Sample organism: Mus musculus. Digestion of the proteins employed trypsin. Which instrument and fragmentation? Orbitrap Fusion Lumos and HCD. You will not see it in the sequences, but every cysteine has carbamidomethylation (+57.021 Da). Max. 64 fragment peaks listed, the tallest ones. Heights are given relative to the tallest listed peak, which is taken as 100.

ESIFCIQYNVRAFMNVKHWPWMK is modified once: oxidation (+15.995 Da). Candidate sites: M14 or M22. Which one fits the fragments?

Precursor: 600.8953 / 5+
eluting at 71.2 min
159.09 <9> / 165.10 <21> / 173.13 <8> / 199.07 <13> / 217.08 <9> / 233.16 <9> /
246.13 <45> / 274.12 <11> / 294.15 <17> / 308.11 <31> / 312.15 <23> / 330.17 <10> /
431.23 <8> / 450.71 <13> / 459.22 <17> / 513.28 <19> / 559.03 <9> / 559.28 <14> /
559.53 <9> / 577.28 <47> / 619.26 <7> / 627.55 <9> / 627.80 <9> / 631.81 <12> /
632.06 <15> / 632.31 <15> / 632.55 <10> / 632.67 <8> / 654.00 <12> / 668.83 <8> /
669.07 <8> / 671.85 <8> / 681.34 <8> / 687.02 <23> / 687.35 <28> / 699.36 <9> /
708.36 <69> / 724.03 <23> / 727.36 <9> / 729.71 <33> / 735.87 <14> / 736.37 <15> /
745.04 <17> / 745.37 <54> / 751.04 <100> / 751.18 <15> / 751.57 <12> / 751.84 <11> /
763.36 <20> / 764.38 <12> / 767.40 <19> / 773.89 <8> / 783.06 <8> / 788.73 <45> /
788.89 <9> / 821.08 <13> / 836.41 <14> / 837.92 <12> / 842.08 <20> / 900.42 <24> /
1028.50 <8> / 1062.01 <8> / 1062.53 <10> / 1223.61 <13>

ESIFCIQYNVRAFMNVKHWPWM(+15.99)K, modified at M22. Compatible with y4 at 577.28, y5 at 763.36 and y6 at 900.42: M22. Not compatible: M14.

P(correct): 99%
Peaks accounted for: 159.09 immonium W, 199.07 b2-H2O, 217.08 b2, 246.13 int. CI-CO, 274.12 int. CI, 294.15 y2, 308.11 int. FC, 312.15 b3-H2O, 330.17 b3, 450.71 y6^2, 459.22 b4-H2O, 513.28 y4-CH4SO, 577.28 y4, 619.26 b5-H2O, 654.00 y15^3, 699.36 y5-CH4SO, 708.36 y16^3, 751.04 y17^3, 763.36 y5, 788.73 y18^3, 842.08 y19^3, 900.42 y6, 1028.50 y7, 1062.01 y16^2